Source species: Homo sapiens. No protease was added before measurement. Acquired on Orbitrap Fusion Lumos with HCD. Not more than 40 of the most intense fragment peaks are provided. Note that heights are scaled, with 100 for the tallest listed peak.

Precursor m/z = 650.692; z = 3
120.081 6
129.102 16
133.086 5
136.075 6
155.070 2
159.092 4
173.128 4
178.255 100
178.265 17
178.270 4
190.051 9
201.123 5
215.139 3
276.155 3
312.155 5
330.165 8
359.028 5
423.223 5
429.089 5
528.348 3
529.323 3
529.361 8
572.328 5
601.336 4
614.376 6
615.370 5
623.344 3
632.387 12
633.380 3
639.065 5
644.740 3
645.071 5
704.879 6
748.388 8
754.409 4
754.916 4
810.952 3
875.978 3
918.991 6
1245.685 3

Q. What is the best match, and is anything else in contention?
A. ISELVYGAKLQPLDFKE [very high]

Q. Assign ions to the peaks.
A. 276.155 = y2 | 423.223 = y3 | 748.388 = y6 | 1245.685 = y11 | 623.344 = y11^2+ | 704.879 = y12^2+ | 754.409 = y13^2+ | 810.952 = y14^2+ | 918.991 = y16^2+ | 201.123 = b2 | 330.165 = b3 | 312.155 = b3-18 | 173.128 = a2 | 601.336 = internal PLDFK | 120.081 = immonium F | 136.075 = immonium Y | 754.916 = y13^2+ 13C

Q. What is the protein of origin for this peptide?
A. Antithrombin-III (SERPINC1, P01008), residues 193 to 209.

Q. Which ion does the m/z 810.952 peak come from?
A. You are looking at y14^2+ at m/z 810.952, which corresponds to the last 14 residues (LVYGAKLQPLDFKE), charge 2+.

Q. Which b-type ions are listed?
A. b2 and b3.